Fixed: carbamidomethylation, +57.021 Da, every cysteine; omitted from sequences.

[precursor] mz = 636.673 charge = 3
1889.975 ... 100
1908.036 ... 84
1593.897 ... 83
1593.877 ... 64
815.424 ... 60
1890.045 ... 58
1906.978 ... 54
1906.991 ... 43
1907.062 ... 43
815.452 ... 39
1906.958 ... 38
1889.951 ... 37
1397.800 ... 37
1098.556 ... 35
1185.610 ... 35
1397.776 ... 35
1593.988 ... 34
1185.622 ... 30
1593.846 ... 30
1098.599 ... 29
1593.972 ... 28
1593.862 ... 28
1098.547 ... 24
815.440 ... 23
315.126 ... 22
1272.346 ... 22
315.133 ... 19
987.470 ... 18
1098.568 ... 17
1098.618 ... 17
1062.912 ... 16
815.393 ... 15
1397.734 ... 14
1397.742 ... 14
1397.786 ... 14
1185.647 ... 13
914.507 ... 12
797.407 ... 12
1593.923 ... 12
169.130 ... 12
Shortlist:
1. QGEPVVISPSVPNEEAKK: 0.90
Elemental formula: C83H138N22O29; Matched intensity: 19%; Precursor neutral mass: 1906.997 Da
Interpreted peaks: b3 (315.133), y7-H2O (797.407), y7 (815.424), y8 (914.507), y10 (1098.568), y11 (1185.610), y13 (1397.776), y15 (1593.877)

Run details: Sample species: Gossypium hirsutum. The peptides come from proteins digested with trypsin. Note that the instrument was TripleTOF 6600.